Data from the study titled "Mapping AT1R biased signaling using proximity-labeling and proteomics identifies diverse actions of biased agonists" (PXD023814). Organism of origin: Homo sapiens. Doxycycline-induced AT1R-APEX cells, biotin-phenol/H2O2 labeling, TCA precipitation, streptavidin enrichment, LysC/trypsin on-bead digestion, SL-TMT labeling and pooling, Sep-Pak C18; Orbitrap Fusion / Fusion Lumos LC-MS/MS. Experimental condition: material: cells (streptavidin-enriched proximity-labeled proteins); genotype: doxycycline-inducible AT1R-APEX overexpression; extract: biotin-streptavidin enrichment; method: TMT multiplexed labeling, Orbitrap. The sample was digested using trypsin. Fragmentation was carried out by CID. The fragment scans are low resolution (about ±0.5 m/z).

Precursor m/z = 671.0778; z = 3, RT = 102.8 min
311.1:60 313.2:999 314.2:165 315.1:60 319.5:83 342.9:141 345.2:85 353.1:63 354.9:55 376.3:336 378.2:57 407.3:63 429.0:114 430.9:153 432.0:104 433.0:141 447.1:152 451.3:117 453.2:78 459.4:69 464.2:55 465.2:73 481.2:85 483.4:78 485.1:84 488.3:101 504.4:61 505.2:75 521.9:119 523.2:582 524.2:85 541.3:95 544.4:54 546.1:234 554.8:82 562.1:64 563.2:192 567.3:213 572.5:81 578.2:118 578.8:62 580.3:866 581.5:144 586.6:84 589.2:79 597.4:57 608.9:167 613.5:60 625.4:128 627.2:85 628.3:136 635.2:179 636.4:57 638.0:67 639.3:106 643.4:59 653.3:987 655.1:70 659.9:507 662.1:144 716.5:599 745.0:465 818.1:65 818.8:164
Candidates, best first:
* [TMT6plex]-WGFIPLVIYLGFK[TMT6plex]	probable
Molecular formula: C98[13C]8H157N17[15N]2O19 | Mass error: +0.2 ppm | Bond coverage: 5 of 12 | Source protein: Mitochondrial import receptor subunit TOM7 homolog (TOMM7, Q9P0U1) | Organism: Homo sapiens | Precursor neutral mass: 2010.212 Da | Stretches of unproven order: W1-V7, I8-Y9
Annotated peaks:
311.1 60 n/a
313.2 999 n/a
314.2 165 n/a
315.1 60 n/a
319.5 83 n/a
342.9 141 n/a
345.2 85 n/a
353.1 63 n/a
354.9 55 n/a
376.3 336 y1
378.2 57 n/a
407.3 63 n/a
429.0 114 n/a
430.9 153 n/a
432.0 104 n/a
433.0 141 n/a
447.1 152 n/a
451.3 117 n/a
453.2 78 n/a
459.4 69 n/a
464.2 55 n/a
465.2 73 n/a
481.2 85 n/a
483.4 78 n/a
485.1 84 n/a
488.3 101 n/a
504.4 61 n/a
505.2 75 n/a
521.9 119 b7++
523.2 582 y2
524.2 85 y2 M+1
541.3 95 n/a
544.4 54 n/a
546.1 234 n/a
554.8 82 n/a
562.1 64 n/a
563.2 192 n/a
567.3 213 n/a
572.5 81 n/a
578.2 118 n/a
578.8 62 n/a
580.3 866 y3
581.5 144 y3 M+1
586.6 84 n/a
589.2 79 n/a
597.4 57 n/a
608.9 167 n/a
613.5 60 n/a
625.4 128 n/a
627.2 85 n/a
628.3 136 n/a
635.2 179 n/a
636.4 57 n/a
638.0 67 n/a
639.3 106 n/a
643.4 59 n/a
653.3 987 n/a
655.1 70 n/a
659.9 507 b9++
662.1 144 n/a
716.5 599 b10++
745.0 465 b11++
818.1 65 n/a
818.8 164 b12++